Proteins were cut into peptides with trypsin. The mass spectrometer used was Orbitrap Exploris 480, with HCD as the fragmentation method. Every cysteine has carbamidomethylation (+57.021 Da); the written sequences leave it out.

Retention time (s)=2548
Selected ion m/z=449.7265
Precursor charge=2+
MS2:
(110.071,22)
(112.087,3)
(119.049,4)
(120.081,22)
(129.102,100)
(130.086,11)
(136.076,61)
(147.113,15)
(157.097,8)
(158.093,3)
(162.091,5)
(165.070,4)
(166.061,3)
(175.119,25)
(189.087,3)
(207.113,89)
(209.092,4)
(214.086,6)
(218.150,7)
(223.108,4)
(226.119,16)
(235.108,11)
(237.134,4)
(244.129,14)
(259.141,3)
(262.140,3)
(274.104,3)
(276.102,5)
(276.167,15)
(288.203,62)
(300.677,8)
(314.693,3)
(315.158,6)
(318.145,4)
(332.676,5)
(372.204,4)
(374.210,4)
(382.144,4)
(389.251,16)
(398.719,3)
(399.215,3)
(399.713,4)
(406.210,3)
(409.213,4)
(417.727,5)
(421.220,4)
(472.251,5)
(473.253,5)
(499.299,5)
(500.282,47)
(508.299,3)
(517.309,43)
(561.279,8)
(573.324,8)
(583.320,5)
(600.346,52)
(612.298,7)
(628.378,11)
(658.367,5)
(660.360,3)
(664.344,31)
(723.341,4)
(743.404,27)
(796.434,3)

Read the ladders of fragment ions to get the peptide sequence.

Given a precursor m/z of 449.7265 and a charge of 2+, the neutral mass equals 897.438 Da.

y series | from C-terminus | start H2O + H+ (19.018):
y1 175.119: +156.101 = R
y2 276.167: +101.048 = T
y3 389.251: +113.084 = L/I
y4 517.309: +128.058 = Q
y5 664.344: +147.035 = M(+15.99)
Going from the last y ion to the whole peptide (MH+): 234.10 = a gap consistent with A + Y, or F + S, or H + P

The b series goes from the N-terminus, and its starting value is a proton (1.007):
b2 235.108: +234.101 = a gap consistent with A + Y, or F + S, or H + P
b3 382.144: +147.036 = M(+15.99)

Putting the steps together: {234.101}M(+15.99)QLTR. This is not a full sequence. Read L as L or I.

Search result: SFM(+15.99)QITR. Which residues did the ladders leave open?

234.101 = SF (calculated 234.100)
The whole peptide comes to 897.438 Da, against 897.438 measured.

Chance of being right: 99%
Annotation: 112.087 imm R-17, 120.081 imm F, 158.093 y1-17, 175.119 y1, 207.113 a2, 235.108 b2, 259.141 y2-17, 276.167 y2, 300.677 y5-64^2+, 318.145 b3-64, 332.676 y5^2+, 374.210 y6-64^2+, 382.144 b3, 389.251 y3, 406.210 y6^2+, 417.727 parent-64^2+, 499.299 y4-18, 500.282 y4-17, 517.309 y4, 600.346 y5-64, 664.344 y5